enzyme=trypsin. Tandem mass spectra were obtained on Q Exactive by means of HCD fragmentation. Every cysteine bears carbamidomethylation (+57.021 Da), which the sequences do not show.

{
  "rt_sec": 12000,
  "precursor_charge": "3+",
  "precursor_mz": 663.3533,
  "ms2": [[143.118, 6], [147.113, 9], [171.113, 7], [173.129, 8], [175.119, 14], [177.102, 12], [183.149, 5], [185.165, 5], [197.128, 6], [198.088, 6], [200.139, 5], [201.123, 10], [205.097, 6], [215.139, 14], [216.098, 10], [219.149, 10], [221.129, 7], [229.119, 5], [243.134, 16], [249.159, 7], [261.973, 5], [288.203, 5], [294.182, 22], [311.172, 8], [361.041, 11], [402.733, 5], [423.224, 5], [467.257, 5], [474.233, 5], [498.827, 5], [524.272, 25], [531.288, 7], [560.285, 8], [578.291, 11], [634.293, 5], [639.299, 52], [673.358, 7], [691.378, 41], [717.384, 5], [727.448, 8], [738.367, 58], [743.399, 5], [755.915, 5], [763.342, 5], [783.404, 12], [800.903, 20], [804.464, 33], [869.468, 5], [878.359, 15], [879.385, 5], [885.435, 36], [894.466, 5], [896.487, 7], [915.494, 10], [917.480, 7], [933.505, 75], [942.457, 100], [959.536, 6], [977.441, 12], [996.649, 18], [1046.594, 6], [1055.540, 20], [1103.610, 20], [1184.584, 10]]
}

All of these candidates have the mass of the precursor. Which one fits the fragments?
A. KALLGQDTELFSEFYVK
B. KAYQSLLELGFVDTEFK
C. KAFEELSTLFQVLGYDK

The answer is KAYQSLLELGFVDTEFK, option B. Matched ions (b and y): 2 for A, 19 for B and 2 for C.

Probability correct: 99%
Explained peaks: 147.113: y1 | 294.182: y2 | 423.224: y3 | 524.272: y4 | 639.299: y5 | 738.367: y6 | 885.435: y7 | 942.457: y8 | 1055.540: y9 | 1184.584: y10 | 200.139: b2 | 578.291: b5 | 691.378: b6 | 804.464: b7 | 402.733: b7++ | 933.505: b8 | 467.257: b8++ | 1046.594: b9 | 1103.610: b10 | 474.233: b4-NH3 | 560.285: b5-H2O | 915.494: b8-H2O | 143.118: int(LG-CO) | 171.113: int(LG) | 173.129: int(SL-CO) | 177.102: int(GF-CO) | 198.088: int(QS-H2O) | 201.123: int(SL) | 205.097: int(GF) | 215.139: int(LE-CO) | 216.098: int(QS) | 243.134: int(LE)